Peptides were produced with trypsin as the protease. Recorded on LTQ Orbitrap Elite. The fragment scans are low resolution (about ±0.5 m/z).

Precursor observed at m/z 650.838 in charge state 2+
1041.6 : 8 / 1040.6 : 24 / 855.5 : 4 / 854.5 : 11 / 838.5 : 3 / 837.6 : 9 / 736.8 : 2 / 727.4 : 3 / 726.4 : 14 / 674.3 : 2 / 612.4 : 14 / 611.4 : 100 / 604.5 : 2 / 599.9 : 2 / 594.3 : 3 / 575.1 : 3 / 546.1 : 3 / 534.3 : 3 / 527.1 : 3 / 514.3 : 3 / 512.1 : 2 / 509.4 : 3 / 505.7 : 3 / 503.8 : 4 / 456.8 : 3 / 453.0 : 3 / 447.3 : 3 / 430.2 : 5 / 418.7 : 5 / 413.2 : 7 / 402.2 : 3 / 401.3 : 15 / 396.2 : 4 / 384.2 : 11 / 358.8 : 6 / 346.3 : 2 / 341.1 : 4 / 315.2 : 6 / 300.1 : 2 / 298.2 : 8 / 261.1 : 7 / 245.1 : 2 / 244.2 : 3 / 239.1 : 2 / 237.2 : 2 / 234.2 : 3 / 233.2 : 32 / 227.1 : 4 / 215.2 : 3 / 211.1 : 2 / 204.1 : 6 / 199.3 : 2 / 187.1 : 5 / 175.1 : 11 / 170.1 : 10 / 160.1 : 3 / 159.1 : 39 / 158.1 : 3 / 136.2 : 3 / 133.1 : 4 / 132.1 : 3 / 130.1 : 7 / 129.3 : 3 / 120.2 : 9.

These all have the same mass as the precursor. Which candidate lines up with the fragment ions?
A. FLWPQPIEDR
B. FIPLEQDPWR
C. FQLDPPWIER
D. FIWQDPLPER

D.

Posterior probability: 99%
Peaks accounted for: y5 at 611.4, Imm-W at 159.1, a2 at 233.2, y8 at 1040.6, y3 at 401.3, y6 at 726.4, y5 M+1 at 612.4, y1 at 175.1, y3-NH3 at 384.2, y7 at 854.5, y8 M+1 at 1041.6, b2 at 261.1, y7 M+1 at 855.5, y6 M+1 at 727.4, y3 M+1 at 402.2, y4 at 514.3, b3 at 447.3, y1-NH3 at 158.1, y5-NH3 at 594.3